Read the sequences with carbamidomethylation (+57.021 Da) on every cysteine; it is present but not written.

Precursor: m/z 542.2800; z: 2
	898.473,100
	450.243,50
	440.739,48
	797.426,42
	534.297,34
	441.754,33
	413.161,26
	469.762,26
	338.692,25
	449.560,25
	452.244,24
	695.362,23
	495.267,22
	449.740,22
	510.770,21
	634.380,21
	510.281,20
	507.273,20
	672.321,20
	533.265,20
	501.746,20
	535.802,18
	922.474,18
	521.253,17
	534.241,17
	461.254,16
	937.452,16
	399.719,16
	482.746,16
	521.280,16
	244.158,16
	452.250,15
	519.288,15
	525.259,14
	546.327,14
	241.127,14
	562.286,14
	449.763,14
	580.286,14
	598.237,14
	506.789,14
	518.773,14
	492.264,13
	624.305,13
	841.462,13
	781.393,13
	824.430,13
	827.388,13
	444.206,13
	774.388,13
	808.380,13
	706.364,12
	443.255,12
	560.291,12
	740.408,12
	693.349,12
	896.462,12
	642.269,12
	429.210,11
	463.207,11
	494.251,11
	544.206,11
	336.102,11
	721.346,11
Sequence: GQTGGHGLTAGK (90%)
Formula: C44H74N16O16
Calculated mass: 1082.5469 Da
Error: -1.3 ppm
Backbone bonds with an ion: 5 of 11
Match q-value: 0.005
Source protein: Large ribosomal subunit protein uL15 (rpl15, A0ABY6HUT0)
Protein's organism: Candidatus Lokiarchaeum
Measured neutral mass: 1082.545 Da
Fragment assignments:
546.327,y_6
740.408,y_8
797.426,y_9
898.473,y_10
449.740,y_10^2+
937.452,b_11
440.739,y_10-H2O^2+

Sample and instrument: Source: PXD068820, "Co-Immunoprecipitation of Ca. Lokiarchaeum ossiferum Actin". Origin (species): Candidatus Lokiarchaeum ossiferum. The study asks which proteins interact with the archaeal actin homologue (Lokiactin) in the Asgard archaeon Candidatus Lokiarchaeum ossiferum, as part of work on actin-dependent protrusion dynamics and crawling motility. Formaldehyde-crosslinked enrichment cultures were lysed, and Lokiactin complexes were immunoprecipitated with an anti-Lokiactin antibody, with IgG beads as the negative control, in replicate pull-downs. Sample details: material: formaldehyde-crosslinked cell lysate; treatment: IgG beads (control); extract: immunoprecipitation, on-bead digest. Protease for the digest: trypsin. Run on timsTOF HT.